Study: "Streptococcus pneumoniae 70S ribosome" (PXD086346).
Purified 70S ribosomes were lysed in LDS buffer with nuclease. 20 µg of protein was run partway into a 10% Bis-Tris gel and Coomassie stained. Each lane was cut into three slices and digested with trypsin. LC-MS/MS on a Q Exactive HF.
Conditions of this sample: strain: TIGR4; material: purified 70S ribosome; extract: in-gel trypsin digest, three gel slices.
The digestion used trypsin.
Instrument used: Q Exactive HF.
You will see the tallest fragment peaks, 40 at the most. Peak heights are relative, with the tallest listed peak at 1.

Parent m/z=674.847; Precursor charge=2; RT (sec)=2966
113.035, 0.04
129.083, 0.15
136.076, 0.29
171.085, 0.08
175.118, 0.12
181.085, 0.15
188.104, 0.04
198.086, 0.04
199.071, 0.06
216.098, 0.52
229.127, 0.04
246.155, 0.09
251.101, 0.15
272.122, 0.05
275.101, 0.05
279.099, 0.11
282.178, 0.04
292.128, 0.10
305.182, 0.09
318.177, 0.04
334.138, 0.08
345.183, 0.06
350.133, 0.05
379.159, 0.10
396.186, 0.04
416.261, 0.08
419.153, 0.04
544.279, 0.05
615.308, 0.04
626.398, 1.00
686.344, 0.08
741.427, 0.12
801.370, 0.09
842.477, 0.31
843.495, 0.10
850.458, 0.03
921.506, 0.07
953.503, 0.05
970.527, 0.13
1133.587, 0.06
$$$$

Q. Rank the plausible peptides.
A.
  TNYQTDPIAVAR: very strong, 99%

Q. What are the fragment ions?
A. y1 at 175.118, y2 at 246.155, y4 at 416.261, y6 at 626.398, y7 at 741.427, y8 at 842.477, y9 at 970.527, y10 at 1133.587, b2 at 216.098, b3 at 379.159, y2-17 at 229.127, y9-17 at 953.503, y11-18^2+ at 615.308, b2-18 at 198.086, b2-17 at 199.071, a2 at 188.104, int. PIA at 282.178, int. YQ at 292.128, immonium Y at 136.076

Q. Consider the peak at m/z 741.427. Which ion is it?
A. The ion y7 accounts for m/z 741.427: the last 7 residues (DPIAVAR), charge 1+.

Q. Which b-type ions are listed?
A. b2 and b3.